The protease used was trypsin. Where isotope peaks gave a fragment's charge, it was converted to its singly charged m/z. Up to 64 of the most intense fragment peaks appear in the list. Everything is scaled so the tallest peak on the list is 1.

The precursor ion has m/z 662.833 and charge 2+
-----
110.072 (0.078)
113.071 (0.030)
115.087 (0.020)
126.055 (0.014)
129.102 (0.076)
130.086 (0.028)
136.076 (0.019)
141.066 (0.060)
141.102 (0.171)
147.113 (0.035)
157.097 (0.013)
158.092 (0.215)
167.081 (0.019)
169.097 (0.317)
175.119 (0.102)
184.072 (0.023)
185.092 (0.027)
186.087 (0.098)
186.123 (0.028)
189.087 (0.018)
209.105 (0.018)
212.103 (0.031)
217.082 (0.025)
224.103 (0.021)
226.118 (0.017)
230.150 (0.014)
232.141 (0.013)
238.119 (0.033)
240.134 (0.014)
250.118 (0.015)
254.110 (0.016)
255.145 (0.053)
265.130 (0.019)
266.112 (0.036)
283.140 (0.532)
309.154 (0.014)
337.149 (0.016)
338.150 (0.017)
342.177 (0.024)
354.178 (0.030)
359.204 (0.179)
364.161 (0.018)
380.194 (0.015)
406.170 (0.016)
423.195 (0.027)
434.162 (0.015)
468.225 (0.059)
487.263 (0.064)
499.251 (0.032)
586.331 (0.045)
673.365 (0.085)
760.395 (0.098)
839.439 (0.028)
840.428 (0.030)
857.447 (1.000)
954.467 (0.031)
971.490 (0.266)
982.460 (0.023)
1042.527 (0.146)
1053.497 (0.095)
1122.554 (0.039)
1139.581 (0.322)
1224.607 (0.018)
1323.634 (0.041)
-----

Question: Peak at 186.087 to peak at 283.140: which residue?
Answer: The separation is 97.053, consistent with proline (P) at residue mass 97.053.

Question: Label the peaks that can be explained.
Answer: 175.119: y1 +R, 359.204: y3 +PS, 487.263: y4 +Q, 586.331: y5 +V, 673.365: y6 +S, 760.395: y7 +S, 857.447: y8 +P, 971.490: y9 +N, 1042.527: y10 +A, 1139.581: y11 +P, 186.087: b2 +NA, 283.140: b3 +P, 354.178: b4 +A, 468.225: b5 +N, 342.177: y3-NH3, 839.439: y8-H2O, 840.428: y8-NH3, 954.467: y9-NH3, 1122.554: y11-NH3, 265.130: b3-H2O, 266.112: b3-NH3, 337.149: b4-NH3, 158.092: a2, 255.145: a3, 141.102: internal AP-CO, 157.097: internal PS-CO, 167.081: internal PS-H2O, 169.097: internal AP, 185.092: internal PS, 212.103: internal NP, 226.118: internal QP, 240.134: internal APA, 380.194: internal PANP, 499.251: internal PSSVQ

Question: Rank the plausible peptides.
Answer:
- NAPANPSSVQPSR - 99%

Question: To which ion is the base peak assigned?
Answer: mz=857.447; ion=y8; description=the last 8 residues (PSSVQPSR), charge 1+

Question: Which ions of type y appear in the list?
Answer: y1, y3, y4, y5, y6, y7, y8, y9, y10 and y11.